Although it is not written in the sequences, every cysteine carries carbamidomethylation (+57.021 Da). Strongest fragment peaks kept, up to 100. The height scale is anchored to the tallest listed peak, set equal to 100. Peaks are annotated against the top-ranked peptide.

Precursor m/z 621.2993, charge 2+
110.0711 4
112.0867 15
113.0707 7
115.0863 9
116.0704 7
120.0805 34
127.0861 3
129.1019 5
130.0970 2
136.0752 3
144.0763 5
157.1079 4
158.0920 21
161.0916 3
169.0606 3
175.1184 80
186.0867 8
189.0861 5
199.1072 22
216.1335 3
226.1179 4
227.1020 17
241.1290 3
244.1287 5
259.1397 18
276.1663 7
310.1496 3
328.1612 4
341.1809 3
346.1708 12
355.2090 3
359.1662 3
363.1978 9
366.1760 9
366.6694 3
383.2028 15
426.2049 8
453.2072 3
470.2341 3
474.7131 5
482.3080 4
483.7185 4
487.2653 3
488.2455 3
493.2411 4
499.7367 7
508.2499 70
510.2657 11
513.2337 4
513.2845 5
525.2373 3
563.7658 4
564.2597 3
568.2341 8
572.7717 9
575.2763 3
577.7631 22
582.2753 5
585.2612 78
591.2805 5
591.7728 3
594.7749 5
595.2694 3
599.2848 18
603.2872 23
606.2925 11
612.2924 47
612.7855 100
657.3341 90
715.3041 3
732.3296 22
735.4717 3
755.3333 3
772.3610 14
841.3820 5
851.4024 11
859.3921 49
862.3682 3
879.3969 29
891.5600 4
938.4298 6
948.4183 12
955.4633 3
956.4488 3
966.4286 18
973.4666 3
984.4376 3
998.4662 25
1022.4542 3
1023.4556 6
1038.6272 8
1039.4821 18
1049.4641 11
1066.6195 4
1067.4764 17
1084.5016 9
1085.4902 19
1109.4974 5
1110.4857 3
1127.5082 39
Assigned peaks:
175.1184,y1
276.1663,y2
363.1978,y3
510.2657,y4
657.3341,y5
772.3610,y6
859.3921,y7
508.2499,y8^2+
572.7717,y9^2+
227.1020,b2
383.2028,b3
470.2341,b4
585.2612,b5
732.3296,b6
366.6694,b6^2+
879.3969,b7
966.4286,b8
483.7185,b8^2+
1067.4764,b9
157.1079,y1-18
158.0920,y1-17
259.1397,y2-17
346.1708,y3-17
493.2411,y4-17
755.3333,y6-17
841.3820,y7-18
998.4662,y8-17
499.7367,y8-17^2+
1127.5082,y9-17
563.7658,y9-18^2+
564.2597,y9-17^2+
366.1760,b3-17
453.2072,b4-17
568.2341,b5-17
715.3041,b6-17
862.3682,b7-17
948.4183,b8-18
474.7131,b8-18^2+
1049.4641,b9-18
525.2373,b9-18^2+
199.1072,a2
355.2090,a3
851.4024,a7
938.4298,a8
1039.4821,a9
612.2924,precursor-18^2+
612.7855,precursor-17^2+
161.0916,int ST-28
189.0861,int ST
359.1662,int RSD
112.0867,imm R-17
120.0805,imm F
Match: PERSDFFSTR, almost certain
PTMs: none
Formula: C54H80N16O18
Matched intensity: 78%
Bond coverage: 9 of 9
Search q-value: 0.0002
Observed mass: 1240.584 Da
Order taken from the database: none

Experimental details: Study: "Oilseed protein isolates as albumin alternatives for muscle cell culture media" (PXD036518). Sample details: organism: Brassica napus; material: rapeseed protein isolate; extract: alkaline extraction, acid precipitation, soluble at pH 7.2, ultrafiltration 3 kDa. Digestion was done with trypsin. MS2 spectra: HCD, acquired on Orbitrap Exploris 480.